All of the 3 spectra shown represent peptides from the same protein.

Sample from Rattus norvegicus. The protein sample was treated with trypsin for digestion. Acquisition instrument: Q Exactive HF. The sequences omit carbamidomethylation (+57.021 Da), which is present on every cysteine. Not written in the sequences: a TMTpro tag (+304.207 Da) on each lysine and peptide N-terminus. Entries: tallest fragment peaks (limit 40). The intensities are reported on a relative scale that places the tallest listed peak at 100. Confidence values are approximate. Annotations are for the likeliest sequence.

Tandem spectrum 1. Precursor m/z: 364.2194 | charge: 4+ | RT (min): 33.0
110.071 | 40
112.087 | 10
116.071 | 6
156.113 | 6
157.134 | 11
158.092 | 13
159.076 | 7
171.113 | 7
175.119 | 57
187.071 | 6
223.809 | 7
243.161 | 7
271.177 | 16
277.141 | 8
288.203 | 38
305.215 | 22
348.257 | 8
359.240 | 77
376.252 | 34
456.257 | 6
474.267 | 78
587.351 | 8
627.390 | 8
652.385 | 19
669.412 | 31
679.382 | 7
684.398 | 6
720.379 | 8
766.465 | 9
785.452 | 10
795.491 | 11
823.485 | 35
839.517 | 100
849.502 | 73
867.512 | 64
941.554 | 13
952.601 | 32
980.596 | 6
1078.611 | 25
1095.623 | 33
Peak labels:
110.071,Imm-H
112.087,Imm-R-NH3
158.092,y1-NH3
159.076,int DA-CO
175.119,y1
187.071,int DA
223.809,b3+++
271.177,y2-NH3
288.203,y2
305.215,tag ion
348.257,a1
359.240,y3
376.252,b1
456.257,y4-H2O
474.267,y4
587.351,y5
652.385,b3-NH3
669.412,b3
766.465,b4
785.452,y7
839.517,a5
849.502,b5-H2O
867.512,b5
941.554,y8
952.601,a6
980.596,b6
1078.611,y9
1095.623,b7
Match: AHRPTLDALR [very high]

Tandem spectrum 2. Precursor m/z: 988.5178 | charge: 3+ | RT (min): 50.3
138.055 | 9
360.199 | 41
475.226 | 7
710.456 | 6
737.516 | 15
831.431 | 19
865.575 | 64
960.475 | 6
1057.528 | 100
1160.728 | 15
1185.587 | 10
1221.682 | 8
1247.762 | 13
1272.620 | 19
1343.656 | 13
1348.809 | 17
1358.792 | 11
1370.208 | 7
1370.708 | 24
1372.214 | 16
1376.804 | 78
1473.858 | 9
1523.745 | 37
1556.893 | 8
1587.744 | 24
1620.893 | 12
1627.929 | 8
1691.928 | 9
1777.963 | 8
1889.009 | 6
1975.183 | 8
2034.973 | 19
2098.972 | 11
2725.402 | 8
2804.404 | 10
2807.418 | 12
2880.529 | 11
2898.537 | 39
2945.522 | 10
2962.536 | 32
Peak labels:
360.199,y3
475.226,y4
737.516,b1
831.431,y8
865.575,b2
960.475,y9
1057.528,y10
1160.728,b5
1185.587,y11
1247.762,b6
1272.620,y12
1343.656,y13
1348.809,a7
1358.792,b7-H2O
1376.804,b7
1473.858,b8
1523.745,y15-CH4SO
1556.893,b9-CH4SO
1587.744,y15
1620.893,b9
1627.929,b10-CH4SO
1691.928,b10
1889.009,b12-H2O
2034.973,y20-CH4SO
2098.972,y20
Match: KQPPTSEPM[+15.9949]ASQPEGSLVDGQR [very high]

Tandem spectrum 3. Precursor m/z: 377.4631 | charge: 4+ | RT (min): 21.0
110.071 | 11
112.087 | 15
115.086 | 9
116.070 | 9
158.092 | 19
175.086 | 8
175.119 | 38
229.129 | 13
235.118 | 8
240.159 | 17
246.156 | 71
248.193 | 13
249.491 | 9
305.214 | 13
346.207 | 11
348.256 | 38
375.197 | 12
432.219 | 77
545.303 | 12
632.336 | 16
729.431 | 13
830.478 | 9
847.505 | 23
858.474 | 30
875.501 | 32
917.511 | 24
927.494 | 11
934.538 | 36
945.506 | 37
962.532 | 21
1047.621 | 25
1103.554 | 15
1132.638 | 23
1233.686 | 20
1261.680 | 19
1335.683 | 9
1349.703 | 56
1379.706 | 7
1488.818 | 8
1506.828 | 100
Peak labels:
112.087,Imm-R-NH3
158.092,y1-NH3
175.119,y1
229.129,y2-NH3
246.156,y2
249.491,b3+++
305.214,tag ion
375.197,y3
432.219,y4
545.303,y5
632.336,y6
729.431,b3-NH3
847.505,a4
858.474,b4-NH3
875.501,b4
934.538,a5
945.506,b5-NH3
962.532,b5
1132.638,b7
1233.686,a8
1261.680,b8
1506.828,parent
Match: RREESLGEAR [very high]

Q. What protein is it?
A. Spectrin beta chain, non-erythrocytic 2 (Sptbn2, Q9QWN8).